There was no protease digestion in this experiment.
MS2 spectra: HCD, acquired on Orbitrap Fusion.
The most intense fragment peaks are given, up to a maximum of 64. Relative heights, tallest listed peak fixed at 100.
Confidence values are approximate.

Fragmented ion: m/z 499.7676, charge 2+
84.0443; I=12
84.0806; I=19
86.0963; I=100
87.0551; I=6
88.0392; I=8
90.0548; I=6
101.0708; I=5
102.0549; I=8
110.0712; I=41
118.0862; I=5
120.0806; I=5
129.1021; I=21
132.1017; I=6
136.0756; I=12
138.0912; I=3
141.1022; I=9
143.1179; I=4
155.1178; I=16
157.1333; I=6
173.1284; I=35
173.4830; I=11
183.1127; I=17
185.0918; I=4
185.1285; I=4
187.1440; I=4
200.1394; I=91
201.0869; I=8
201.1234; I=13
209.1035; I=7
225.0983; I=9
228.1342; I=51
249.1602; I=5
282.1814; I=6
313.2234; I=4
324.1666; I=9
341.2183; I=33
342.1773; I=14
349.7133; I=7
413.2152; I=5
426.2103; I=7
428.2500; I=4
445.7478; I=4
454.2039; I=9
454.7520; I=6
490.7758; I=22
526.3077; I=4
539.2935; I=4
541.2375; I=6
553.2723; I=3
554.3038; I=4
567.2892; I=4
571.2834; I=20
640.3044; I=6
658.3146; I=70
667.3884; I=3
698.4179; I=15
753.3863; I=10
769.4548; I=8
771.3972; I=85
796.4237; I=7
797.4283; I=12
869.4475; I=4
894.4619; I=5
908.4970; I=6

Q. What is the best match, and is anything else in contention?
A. {"NLLSGTAHSV": "99%"}

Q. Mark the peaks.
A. immonium L/I = 86.0963 | a1 = 87.0551 | immonium H = 110.0712 | y1 = 118.0862 | internal LS-CO = 173.1284 | internal LS-H2O = 183.1127 | a2 = 200.1394 | internal LS = 201.1234 | internal AH = 209.1035 | internal HS = 225.0983 | b2 = 228.1342 | a3 = 313.2234 | y3-H2O = 324.1666 | b3 = 341.2183 | y3 = 342.1773 | y4 = 413.2152 | b4 = 428.2500 | y6-H2O = 553.2723 | y6 = 571.2834 | y7-H2O = 640.3044 | y7 = 658.3146 | y8-H2O = 753.3863 | y8 = 771.3972

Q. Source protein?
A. BTB/POZ domain-containing protein 7 (BTBD7, Q9P203), residues 485 to 494.